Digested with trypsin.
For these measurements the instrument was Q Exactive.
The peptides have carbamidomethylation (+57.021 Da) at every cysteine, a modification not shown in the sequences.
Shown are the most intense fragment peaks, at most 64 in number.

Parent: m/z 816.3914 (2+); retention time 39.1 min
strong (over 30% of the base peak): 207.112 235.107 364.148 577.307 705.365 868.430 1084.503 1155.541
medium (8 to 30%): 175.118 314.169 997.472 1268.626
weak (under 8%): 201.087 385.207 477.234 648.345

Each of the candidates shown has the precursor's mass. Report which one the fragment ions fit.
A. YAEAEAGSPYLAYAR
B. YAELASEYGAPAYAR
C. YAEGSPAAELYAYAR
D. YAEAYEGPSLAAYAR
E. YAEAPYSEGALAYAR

B (YAELASEYGAPAYAR).

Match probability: 0.99
Ion assignments:
y1+	175.12
int(AE)	201.09
a2+	207.11
b2+	235.11
int(AEL)	314.17
b3+	364.15
int(AELA)	385.21
b4+	477.23
y5+	577.31
y6+	648.35
y7+	705.37
y8+	868.43
y9+	997.47
y10+	1084.50
y11+	1155.54
y12+	1268.63